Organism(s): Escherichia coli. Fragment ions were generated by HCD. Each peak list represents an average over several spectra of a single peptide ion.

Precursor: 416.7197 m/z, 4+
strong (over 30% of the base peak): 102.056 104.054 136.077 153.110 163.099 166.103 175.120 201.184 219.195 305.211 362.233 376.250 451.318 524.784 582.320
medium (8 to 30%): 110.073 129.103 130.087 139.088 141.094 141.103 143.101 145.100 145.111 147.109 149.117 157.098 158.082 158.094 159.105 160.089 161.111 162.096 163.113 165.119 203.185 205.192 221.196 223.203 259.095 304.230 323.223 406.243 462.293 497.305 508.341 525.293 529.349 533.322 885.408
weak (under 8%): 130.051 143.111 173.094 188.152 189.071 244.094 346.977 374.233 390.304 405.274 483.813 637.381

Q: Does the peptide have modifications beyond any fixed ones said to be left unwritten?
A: Yes (an iTRAQ 8-plex tag on the N-terminus and an iTRAQ 8-plex tag on K11).

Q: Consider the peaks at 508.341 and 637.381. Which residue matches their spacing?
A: Observed 129.040, residue mass 129.043, matched to glutamate (E).

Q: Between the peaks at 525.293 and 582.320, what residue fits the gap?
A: The interval measures 57.027 and matches glycine (G), residue mass 57.021.

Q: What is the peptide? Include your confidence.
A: [iTRAQ8plex]-GYGMGDAAEGK[iTRAQ8plex] - 99%

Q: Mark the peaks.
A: 451.318 = y1 | 508.341 = y2 | 637.381 = y3 | 362.233 = b1 | 525.293 = b2 | 582.320 = b3 | 885.408 = b6 | 497.305 = a2 | 102.056 = E immonium | 104.054 = M immonium | 136.077 = Y immonium | 305.211 = intact tag

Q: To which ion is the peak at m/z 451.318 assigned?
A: That peak, m/z 451.318, is y1: the last residue (K), charge 1+.

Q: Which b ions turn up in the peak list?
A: b1, b2, b3 and b6.

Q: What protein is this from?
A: Pyruvate dehydrogenase E1 component (aceE, P0AFG8), residues 394 to 404.

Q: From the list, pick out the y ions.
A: y1, y2 and y3.